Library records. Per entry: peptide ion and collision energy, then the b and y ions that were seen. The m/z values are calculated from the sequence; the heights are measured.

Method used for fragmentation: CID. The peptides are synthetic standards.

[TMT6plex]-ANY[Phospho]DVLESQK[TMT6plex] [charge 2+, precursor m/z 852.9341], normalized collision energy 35
301.21 / 10 (b1) | 376.28 / 26 (y1) | 415.25 / 6 (b2) | 504.33 / 15 (y2) | 591.37 / 65 (y3) |
658.28 / 6 (b3) | 702.83 / 10 (y9^2+) | 720.41 / 30 (y4) | 773.31 / 100 (b4) | 833.49 / 36 (y5) |
872.38 / 29 (b5) | 932.56 / 81 (y6) | 985.46 / 31 (b6) | 1047.59 / 12 (y7) | 1114.50 / 60 (b7) |
1201.53 / 5 (b8) | 1290.62 / 7 (y8) | 1329.59 / 12 (b9) | 1404.66 / 18 (y9)

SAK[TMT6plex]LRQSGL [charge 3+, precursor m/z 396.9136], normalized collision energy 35
132.10 / 6 (y1) | 159.08 / 3 (b2) | 189.12 / 5 (y2) | 258.67 / 9 (b3^2+) | 276.16 / 3 (y3) |
315.21 / 4 (b4^2+) | 337.20 / 4 (y6^2+) | 404.21 / 2 (y4) | 457.29 / 17 (b6^2+) | 500.81 / 34 (b7^2+) |
516.33 / 32 (b3) | 529.32 / 100 (b8^2+) | 551.35 / 1 (y8^2+) | 560.32 / 9 (y5) | 629.42 / 2 (b4) |
673.40 / 5 (y6)

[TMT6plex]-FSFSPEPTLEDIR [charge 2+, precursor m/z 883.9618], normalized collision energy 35
288.20 / 40 (y2) | 377.24 / 10 (b1) | 403.23 / 4 (y3) | 464.27 / 10 (b2) | 532.27 / 1 (y4) |
611.34 / 15 (b3) | 645.36 / 1 (y5) | 698.37 / 31 (b4) | 746.40 / 1 (y6) | 843.46 / 37 (y7) |
924.47 / 43 (b6) | 972.50 / 1 (y8) | 1069.55 / 32 (y9) | 1122.57 / 3 (b8) | 1156.58 / 21 (y10) |
1235.65 / 4 (b9) | 1303.65 / 12 (y11) | 1364.69 / 10 (b10) | 1390.68 / 17 (y12) | 1479.72 / 100 (b11) |
1592.80 / 6 (b12)

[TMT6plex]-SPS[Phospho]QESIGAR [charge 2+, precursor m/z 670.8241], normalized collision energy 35
246.16 / 4 (y2) | 252.15 / 6 (y5^2+) | 303.18 / 27 (y3) | 316.67 / 3 (y6^2+) | 317.20 / 91 (b1) |
380.70 / 5 (y7^2+) | 414.26 / 33 (b2) | 416.26 / 54 (y4) | 464.20 / 6 (y8^2+) | 503.29 / 78 (y5) |
512.73 / 17 (y9^2+) | 581.25 / 29 (b3) | 632.34 / 46 (y6) | 709.31 / 10 (b4) | 760.39 / 100 (y7) |
838.35 / 43 (b5) | 925.39 / 16 (b6) | 927.39 / 73 (y8) | 1024.45 / 55 (y9) | 1038.47 / 29 (b7) |
1095.49 / 7 (b8) | 1166.53 / 73 (b9)

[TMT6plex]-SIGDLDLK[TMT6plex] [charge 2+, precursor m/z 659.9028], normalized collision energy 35
317.20 / 9 (b1) | 359.24 / 4 (y4^2+) | 376.28 / 21 (y1) | 430.29 / 9 (b2) | 487.31 / 5 (b3) |
489.36 / 100 (y2) | 602.33 / 65 (b4) | 604.39 / 32 (y3) | 715.42 / 10 (b5) | 717.47 / 46 (y4) |
830.45 / 91 (b6) | 832.50 / 3 (y5) | 889.52 / 16 (y6) | 943.53 / 6 (b7) | 1002.60 / 10 (y7)

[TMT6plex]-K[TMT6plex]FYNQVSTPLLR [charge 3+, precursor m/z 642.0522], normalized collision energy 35
249.67 / 1 (y4^2+) | 288.20 / 2 (y2) | 294.22 / 8 (b1^2+) | 367.75 / 13 (b2^2+) | 401.29 / 1 (y3) |
449.28 / 26 (b3^2+) | 498.34 / 18 (y4) | 506.31 / 28 (b4^2+) | 514.30 / 1 (y9^2+) | 570.33 / 63 (b5^2+) |
587.43 / 9 (b1) | 595.83 / 2 (y10^2+) | 599.39 / 13 (y5) | 619.87 / 100 (b6^2+) | 663.38 / 25 (b7^2+) |
669.36 / 1 (y11^2+) | 686.42 / 57 (y6) | 713.91 / 28 (b8^2+) | 734.50 / 3 (b2) | 762.43 / 3 (b9^2+) |
785.49 / 29 (y7) | 818.98 / 57 (b10^2+) | 875.52 / 24 (b11^2+) | 897.56 / 8 (b3) | 913.55 / 14 (y8) |
1011.60 / 6 (b4) | 1027.59 / 15 (y9) | 1139.66 / 2 (b5) | 1190.65 / 5 (y10) | 1238.73 / 2 (b6) |
1325.76 / 1 (b7) | 1337.72 / 4 (y11) | 1426.81 / 1 (b8)

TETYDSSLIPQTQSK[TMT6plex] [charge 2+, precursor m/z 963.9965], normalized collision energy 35
376.28 / 2 (y1) | 463.31 / 2 (y2) | 591.37 / 1 (y3) | 610.24 / 1 (b5) | 659.38 / 1 (y10^2+) |
692.41 / 2 (y4) | 820.47 / 1 (y5) | 897.38 / 4 (b8) | 913.47 / 1 (y14^2+) | 917.53 / 100 (y6) |
1010.47 / 12 (b9) | 1030.61 / 11 (y7) | 1143.69 / 2 (y8) | 1230.73 / 2 (y9) | 1317.76 / 1 (y10)

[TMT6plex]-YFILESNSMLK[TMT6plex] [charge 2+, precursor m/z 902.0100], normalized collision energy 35
376.28 / 64 (y1) | 393.23 / 38 (b1) | 489.36 / 44 (y2) | 540.30 / 84 (b2) | 575.82 / 2 (y8^2+) |
620.40 / 18 (y3) | 632.36 / 2 (y9^2+) | 653.39 / 93 (b3) | 707.43 / 34 (y4) | 766.47 / 100 (b4) |
821.48 / 32 (y5) | 895.51 / 28 (b5) | 908.51 / 45 (y6) | 982.54 / 19 (b6) | 1037.55 / 63 (y7) |
1096.59 / 14 (b7) | 1150.63 / 99 (y8) | 1183.62 / 15 (b8) | 1263.72 / 43 (y9) | 1314.66 / 19 (b9) |
1410.79 / 47 (y10) | 1427.74 / 34 (b10)

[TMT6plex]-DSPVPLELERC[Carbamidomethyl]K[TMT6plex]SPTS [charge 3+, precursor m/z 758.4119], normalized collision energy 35
304.15 / 3 (y3) | 345.20 / 30 (b1) | 391.18 / 1 (y4) | 432.23 / 12 (b2) | 529.28 / 3 (b3) |
532.79 / 31 (y7^2+) | 597.31 / 4 (y8^2+) | 628.35 / 67 (b4) | 653.85 / 60 (y9^2+) | 683.38 / 17 (b10^2+) |
718.37 / 10 (y10^2+) | 725.40 / 8 (b5) | 748.44 / 26 (y5) | 763.40 / 1 (b11^2+) | 774.92 / 2 (y11^2+) |
823.44 / 36 (y12^2+) | 838.49 / 11 (b6) | 872.98 / 8 (y13^2+) | 908.47 / 19 (y6) | 921.50 / 50 (y14^2+) |
942.03 / 8 (b12^2+) | 965.02 / 100 (y15^2+) | 967.53 / 32 (b7) | 985.54 / 4 (b13^2+) | 1064.57 / 4 (y7) |
1080.61 / 6 (b8) | 1084.59 / 1 (b15^2+) | 1193.61 / 2 (y8) | 1209.66 / 10 (b9) | 1306.70 / 2 (y9) |
1435.74 / 1 (y10) | 1645.88 / 3 (y12)

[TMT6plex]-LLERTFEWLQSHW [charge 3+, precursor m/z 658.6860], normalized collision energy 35
205.10 / 2 (y1) | 342.16 / 5 (y2) | 343.25 / 6 (b1) | 371.24 / 3 (b4^2+) | 429.19 / 4 (y3) |
456.34 / 3 (b2) | 495.30 / 2 (b6^2+) | 557.25 / 4 (y4) | 559.82 / 15 (b7^2+) | 585.38 / 11 (b3) |
617.29 / 1 (y9^2+) | 670.33 / 2 (y5) | 695.34 / 7 (y10^2+) | 709.41 / 30 (b9^2+) | 759.86 / 10 (y11^2+) |
773.43 / 95 (b10^2+) | 816.95 / 100 (b11^2+) | 856.41 / 4 (y6) | 885.48 / 20 (b12^2+) | 1118.64 / 1 (b7) |
1417.80 / 2 (b9)

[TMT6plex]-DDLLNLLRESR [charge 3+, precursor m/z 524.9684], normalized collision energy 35
175.12 / 8 (y1) | 262.15 / 45 (y2) | 274.15 / 2 (y4^2+) | 330.69 / 3 (y5^2+) | 345.20 / 15 (b1) |
387.24 / 8 (y6^2+) | 391.19 / 16 (y3) | 444.26 / 6 (y7^2+) | 460.22 / 100 (b2) | 500.80 / 5 (y8^2+) |
547.29 / 2 (y4) | 557.34 / 94 (y9^2+) | 573.31 / 74 (b3) | 591.86 / 33 (b8^2+) | 614.85 / 25 (y10^2+) |
656.38 / 91 (b9^2+) | 660.38 / 5 (y5) | 686.39 / 55 (b4) | 699.89 / 28 (b10^2+) | 773.46 / 2 (y6) |
800.44 / 42 (b5) | 887.51 / 1 (y7) | 913.52 / 11 (b6) | 1026.60 / 2 (b7)

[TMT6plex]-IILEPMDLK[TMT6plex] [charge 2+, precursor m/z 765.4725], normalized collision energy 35
343.25 / 28 (b1) | 376.28 / 11 (y1) | 456.34 / 34 (b2) | 489.36 / 90 (y2) | 569.42 / 30 (b3) |
604.39 / 5 (y3) | 698.46 / 97 (b4) | 735.43 / 3 (y4) | 795.52 / 2 (b5) | 832.48 / 100 (y5) |
926.56 / 4 (b6) | 961.52 / 26 (y6) | 1041.59 / 61 (b7) | 1074.61 / 29 (y7) | 1154.67 / 6 (b8) |
1187.69 / 31 (y8)

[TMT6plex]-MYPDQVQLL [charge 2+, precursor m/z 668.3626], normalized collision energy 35
245.19 / 27 (y2) | 373.24 / 20 (y3) | 472.31 / 13 (y4) | 524.27 / 53 (b2) | 812.45 / 20 (y7) |
864.41 / 40 (b5) | 963.48 / 67 (b6) | 975.51 / 7 (y8) | 1091.54 / 100 (b7)